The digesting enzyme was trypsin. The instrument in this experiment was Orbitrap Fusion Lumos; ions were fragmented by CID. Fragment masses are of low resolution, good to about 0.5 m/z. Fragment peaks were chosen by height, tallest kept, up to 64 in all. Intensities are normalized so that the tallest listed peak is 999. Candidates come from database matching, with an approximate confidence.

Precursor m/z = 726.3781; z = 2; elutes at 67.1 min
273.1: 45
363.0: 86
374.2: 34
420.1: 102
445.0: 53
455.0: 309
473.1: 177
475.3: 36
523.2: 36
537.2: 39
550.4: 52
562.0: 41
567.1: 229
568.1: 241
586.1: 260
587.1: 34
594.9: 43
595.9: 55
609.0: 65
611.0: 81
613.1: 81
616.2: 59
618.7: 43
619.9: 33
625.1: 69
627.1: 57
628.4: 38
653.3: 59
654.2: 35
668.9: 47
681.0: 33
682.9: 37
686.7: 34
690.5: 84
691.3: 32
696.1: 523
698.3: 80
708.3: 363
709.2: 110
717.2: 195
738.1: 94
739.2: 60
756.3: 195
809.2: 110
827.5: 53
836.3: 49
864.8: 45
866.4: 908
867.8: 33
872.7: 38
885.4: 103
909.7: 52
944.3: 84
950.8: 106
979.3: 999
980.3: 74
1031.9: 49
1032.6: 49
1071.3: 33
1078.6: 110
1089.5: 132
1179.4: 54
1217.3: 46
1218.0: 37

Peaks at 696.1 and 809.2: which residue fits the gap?
Gap 113.1: leucine or isoleucine (L/I), residue mass 113.1.

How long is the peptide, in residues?
A total of 14 residues.

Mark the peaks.
363.0: y3, 420.1: y4, 567.1: y5, 696.1: y6, 809.2: y7, 866.4: y8, 979.3: y9, 1078.6: y10, 1179.4: y11, 682.9: y13^2+, 273.1: b3, 374.2: b4, 473.1: b5, 586.1: b6, 756.3: b8, 885.4: b9, 1089.5: b11, 455.0: b5-H2O, 568.1: b6-H2O, 625.1: b7-H2O, 738.1: b8-H2O, 1071.3: b11-H2O, 445.0: a5, 717.2: prec-H2O^2+, 587.1: b6 isotope, 980.3: y9 isotope

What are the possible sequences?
{"SGQTVLGIEFGSTR": "very high, 99%"}

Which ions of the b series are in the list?
b3, b4, b5, b6, b8, b9 and b11.

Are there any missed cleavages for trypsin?
No missed sites.